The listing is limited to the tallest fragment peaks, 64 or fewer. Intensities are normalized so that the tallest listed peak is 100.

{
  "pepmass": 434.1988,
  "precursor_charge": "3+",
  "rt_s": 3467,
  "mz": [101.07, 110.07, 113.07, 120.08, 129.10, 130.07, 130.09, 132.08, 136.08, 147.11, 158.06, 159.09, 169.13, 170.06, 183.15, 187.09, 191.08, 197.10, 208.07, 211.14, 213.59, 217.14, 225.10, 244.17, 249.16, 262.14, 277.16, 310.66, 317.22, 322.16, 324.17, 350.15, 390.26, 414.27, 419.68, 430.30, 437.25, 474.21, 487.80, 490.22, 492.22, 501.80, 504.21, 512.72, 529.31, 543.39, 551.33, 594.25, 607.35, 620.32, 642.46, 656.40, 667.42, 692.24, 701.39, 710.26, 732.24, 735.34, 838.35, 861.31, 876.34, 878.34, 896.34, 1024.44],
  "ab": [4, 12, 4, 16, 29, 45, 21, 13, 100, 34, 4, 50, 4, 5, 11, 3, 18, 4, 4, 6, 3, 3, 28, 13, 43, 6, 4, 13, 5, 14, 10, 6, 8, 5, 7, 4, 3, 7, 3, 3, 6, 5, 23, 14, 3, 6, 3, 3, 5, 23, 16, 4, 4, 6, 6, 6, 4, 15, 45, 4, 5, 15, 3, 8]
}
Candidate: LYWCDARMDK
Conf.: very strong
Runners-up: -
Calculated monoisotopic mass: 1299.5740 Da
Error: +0.4 ppm
Intensity explained: 57%
Cleavages seen: 7 of 9
Source protein: Prolow-density lipoprotein receptor-related protein 1 (Lrp1, Q91ZX7)
Location: 2067-2076
Identified fragments:
129.10 → y1-H2O
130.09 → y1-NH3
136.08 → imm(Y)
147.11 → y1
159.09 → imm(W)
249.16 → a2
262.14 → y2
277.16 → b2
310.66 → y5++
322.16 → int. YW-CO
350.15 → int. YW
419.68 → y7++
474.21 → int. DARM
504.21 → y8-NH3++
512.72 → y8++
594.25 → y9++
620.32 → y5
735.34 → y6
838.35 → y7
1024.44 → y8

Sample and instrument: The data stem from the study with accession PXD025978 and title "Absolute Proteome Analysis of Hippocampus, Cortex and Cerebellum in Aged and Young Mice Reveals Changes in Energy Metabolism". Taxon: Mus musculus. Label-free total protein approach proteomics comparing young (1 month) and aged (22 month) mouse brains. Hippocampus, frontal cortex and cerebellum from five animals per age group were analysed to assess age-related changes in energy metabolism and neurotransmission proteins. Recorded for this sample: strain: C57BL/10J; extract: SDS lysate, MED FASP LysC and trypsin digest. Peptides were produced with trypsin as the protease. The peptide ions were fragmented by HCD; the mass spectrometer was Q Exactive HF.